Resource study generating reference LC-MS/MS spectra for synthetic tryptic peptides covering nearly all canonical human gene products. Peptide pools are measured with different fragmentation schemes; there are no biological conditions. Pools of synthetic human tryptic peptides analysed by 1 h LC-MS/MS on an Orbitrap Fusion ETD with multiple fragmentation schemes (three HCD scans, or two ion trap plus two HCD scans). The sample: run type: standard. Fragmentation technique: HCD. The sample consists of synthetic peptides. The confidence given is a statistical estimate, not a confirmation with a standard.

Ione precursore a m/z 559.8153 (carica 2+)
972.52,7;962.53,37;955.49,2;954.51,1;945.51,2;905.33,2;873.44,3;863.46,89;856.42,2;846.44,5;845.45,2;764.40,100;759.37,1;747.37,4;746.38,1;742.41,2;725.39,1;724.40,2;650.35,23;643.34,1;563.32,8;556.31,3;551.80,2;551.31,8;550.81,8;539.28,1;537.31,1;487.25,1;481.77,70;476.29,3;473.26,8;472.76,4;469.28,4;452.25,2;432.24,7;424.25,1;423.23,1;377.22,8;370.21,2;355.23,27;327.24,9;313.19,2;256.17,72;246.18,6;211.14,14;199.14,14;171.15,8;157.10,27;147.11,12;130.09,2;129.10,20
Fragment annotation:
  147.11 y1
  246.18 y2
  377.22 y3
  476.29 y4
  563.32 y5
  650.35 y6
  764.40 y7
  863.46 y8
  432.24 y8++
  962.53 y9
  481.77 y9++
  157.10 b2
  256.17 b3
  355.23 b4
  469.28 b5
  556.31 b6
  643.34 b7
  742.41 b8
  873.44 b9
  972.52 b10
  130.09 y1-NH3
  746.38 y7-H2O
  747.37 y7-NH3
  845.45 y8-H2O
  846.44 y8-NH3
  423.23 y8-H2O++
  945.51 y9-NH3
  472.76 y9-H2O++
  473.26 y9-NH3++
  452.25 b5-NH3
  539.28 b6-NH3
  724.40 b8-H2O
  725.39 b8-NH3
  856.42 b9-NH3
  954.51 b10-H2O
  955.49 b10-NH3
  129.10 a2
  327.24 a4
  550.81 prec-H2O++
  171.15 internal VV-CO
  199.14 internal VV
  313.19 internal VVN
Candidate: GVVVNSSVMVK, 99%
PTMs: none | Formula: C48H87N13O15S | Precursor error: -0.4 ppm | Bonds covered: 9 of 10 | Neutral mass: 1117.616 Da